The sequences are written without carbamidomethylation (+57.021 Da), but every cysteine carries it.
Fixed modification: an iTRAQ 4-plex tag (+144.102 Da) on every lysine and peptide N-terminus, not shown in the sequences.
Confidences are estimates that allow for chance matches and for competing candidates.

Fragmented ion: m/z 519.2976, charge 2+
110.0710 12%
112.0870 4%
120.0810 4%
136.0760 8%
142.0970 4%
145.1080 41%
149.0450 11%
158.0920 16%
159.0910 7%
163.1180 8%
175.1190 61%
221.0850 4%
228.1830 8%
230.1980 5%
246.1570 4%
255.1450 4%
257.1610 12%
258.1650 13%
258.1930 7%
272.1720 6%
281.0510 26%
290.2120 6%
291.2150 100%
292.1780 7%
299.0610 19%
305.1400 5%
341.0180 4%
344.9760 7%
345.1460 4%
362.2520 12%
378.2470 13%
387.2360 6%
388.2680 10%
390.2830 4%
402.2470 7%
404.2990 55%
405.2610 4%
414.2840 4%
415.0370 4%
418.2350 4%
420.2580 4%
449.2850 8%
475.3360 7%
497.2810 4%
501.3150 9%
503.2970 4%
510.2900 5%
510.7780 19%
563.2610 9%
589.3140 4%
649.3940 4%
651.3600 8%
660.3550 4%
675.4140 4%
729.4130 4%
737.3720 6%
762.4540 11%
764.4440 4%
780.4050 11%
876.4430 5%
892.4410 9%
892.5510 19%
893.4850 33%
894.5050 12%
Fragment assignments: 291.2150 -> y1 +K, 362.2520 -> y2 +A, 475.3360 -> y3 +L, 675.4140 -> y5 +AE, 762.4540 -> y6 +S, 563.2610 -> b4, 510.2900 -> p-H2O++, 145.1080 -> tag ion
Peptide call: MSAELAK
Confidence: 85%
Next best: something unlisted 15%
Formula: C39[13C]6H80N10[15N]2O13S; Theoretical neutral mass: 1036.5831 Da; Precursor mass error: -2.3 ppm; Bonds covered: 5 of 6; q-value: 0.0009; Protein: La-related protein 1 (Larp1, Q6ZQ58); Organism: Mus musculus; Residues the ladder does not order: A3-E4

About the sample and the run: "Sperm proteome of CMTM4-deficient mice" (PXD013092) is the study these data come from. In terms of species, the sample is from Mus musculus. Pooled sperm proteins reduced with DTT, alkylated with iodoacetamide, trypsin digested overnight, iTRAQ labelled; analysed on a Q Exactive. Conditions of this sample: material: sperm; itraq mix: Cmtm4 knockout and wild type. Protease for the digest: trypsin. Instrument: Q Exactive.